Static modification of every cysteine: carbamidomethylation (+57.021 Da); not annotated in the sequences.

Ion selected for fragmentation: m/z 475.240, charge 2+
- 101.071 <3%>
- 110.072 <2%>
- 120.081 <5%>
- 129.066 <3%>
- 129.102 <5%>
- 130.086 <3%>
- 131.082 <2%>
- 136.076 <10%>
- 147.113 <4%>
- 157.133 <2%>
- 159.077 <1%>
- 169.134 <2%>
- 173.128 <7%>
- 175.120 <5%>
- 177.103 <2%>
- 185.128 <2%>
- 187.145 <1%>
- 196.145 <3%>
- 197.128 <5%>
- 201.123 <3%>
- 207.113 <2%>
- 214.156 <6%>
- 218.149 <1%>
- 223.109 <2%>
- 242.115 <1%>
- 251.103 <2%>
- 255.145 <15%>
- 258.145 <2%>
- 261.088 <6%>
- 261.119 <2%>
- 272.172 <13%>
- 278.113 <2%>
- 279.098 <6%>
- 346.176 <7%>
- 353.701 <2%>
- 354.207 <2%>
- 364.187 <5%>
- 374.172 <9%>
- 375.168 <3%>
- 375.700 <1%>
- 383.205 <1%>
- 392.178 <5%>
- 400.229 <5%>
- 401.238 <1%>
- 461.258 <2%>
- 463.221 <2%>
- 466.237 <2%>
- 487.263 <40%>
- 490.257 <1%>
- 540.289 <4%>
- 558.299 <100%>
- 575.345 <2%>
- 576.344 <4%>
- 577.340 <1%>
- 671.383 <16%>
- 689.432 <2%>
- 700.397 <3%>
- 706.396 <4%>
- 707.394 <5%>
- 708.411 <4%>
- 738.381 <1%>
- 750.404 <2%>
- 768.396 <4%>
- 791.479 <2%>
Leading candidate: [+27.9949]-YSIASQPR (favoured, 75%); else YS[+27.9949]IASQPR (outside chance, 15%)
Source protein: Single-stranded DNA-binding protein RIM1, mitochondrial (RIM1, P32445)
Residues: 46-53
Neutral mass: 948.465 Da
Matched peaks for the leading candidate: y5 at 558.30, y4 at 487.26, y6 at 671.38, y2-NH3 at 255.15, y2 at 272.17, Y immonium at 136.08, b3-H2O at 374.17, int(SI-CO) at 173.13, b2 at 279.10, b2-H2O at 261.09, y1 at 175.12, y3 at 400.23, a3 at 364.19, b3 at 392.18, y5-H2O at 540.29, Q immonium at 101.07, int(SI) at 201.12, int(IA) at 185.13, int(AS-CO) at 131.08, a2 at 251.10, int(IA-CO) at 157.13, precursor-H2O++ at 466.24, b4 at 463.22, int(AS) at 159.08, y3-NH3 at 383.21

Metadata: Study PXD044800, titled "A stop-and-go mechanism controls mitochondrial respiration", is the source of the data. Sample species: Saccharomyces cerevisiae. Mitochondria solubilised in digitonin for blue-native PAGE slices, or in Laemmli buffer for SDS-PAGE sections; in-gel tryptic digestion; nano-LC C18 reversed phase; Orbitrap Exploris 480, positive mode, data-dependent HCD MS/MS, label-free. Sample details: material: mitochondria. The protein sample was treated with trypsin for digestion. The mass spectrometer used for acquisition was Orbitrap Exploris 480.